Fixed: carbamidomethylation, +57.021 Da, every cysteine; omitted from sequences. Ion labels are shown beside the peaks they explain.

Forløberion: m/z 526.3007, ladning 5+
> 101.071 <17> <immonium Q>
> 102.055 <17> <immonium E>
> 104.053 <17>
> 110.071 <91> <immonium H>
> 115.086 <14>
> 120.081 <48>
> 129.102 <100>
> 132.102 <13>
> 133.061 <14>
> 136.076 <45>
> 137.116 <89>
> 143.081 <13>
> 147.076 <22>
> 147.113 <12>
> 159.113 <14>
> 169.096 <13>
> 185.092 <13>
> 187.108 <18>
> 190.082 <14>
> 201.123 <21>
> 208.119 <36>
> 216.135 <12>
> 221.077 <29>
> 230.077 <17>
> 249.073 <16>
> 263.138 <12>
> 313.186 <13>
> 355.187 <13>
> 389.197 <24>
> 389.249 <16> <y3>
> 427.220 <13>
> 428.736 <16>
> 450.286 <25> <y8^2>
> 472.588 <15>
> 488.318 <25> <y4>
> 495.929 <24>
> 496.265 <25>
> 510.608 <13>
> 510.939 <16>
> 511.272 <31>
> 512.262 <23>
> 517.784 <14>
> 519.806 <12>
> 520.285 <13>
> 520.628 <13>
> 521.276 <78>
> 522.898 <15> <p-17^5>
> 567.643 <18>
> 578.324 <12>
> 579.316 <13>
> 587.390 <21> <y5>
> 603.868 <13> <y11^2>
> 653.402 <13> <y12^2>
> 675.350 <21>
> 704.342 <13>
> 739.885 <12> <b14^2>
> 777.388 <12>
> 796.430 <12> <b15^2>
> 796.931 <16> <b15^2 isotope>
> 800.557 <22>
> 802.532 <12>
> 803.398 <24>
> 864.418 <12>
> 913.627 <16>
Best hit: VQREKAN[Deamidated]GTTVHVGIHPSKVVITR [75%] / VQ[Deamidated]REKANGTTVHVGIHPSKVVITR [15%]
Precursor neutral mass: 2626.467 Da

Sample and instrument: Sample species: Homo sapiens. Sample conditions: material: cell lysate; method: SILAC, Q Exactive; silac pair: MCF-10A vs MCF-7. Cleaved with trypsin. Spectra were acquired by HCD fragmentation.